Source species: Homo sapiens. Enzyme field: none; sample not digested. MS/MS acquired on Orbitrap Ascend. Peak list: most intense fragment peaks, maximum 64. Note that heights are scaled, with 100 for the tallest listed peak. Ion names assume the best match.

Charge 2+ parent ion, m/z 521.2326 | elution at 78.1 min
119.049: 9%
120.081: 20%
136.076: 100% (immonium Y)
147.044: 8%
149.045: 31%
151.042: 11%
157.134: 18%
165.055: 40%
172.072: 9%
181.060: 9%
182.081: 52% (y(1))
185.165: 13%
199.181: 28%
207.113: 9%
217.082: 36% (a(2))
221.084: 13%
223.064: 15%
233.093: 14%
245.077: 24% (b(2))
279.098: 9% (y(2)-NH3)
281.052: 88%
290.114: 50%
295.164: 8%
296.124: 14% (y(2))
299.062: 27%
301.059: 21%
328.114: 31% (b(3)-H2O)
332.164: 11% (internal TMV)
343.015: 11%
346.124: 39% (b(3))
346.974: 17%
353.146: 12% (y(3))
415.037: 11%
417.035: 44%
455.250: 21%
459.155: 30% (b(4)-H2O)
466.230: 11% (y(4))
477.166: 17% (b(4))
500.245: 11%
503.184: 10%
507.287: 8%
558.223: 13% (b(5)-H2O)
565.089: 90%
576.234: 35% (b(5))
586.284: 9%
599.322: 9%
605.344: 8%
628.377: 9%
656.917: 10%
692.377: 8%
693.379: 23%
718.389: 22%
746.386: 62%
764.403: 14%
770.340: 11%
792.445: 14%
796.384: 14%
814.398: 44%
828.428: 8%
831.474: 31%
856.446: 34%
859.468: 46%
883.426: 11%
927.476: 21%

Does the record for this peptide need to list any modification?
No, nothing to report.

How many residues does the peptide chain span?
9 residues long.

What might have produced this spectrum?
DETMVIGNY [0.99]

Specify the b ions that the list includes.
b2, b3, b4 and b5.

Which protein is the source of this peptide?
Transmembrane emp24 domain-containing protein 4 (TMED4, Q7Z7H5), residues 48 to 56 (shared; other genes: 1).

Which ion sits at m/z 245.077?
The ion b(2) gives the peak at m/z 245.077; it corresponds to the first 2 residues (DE), charge 1+.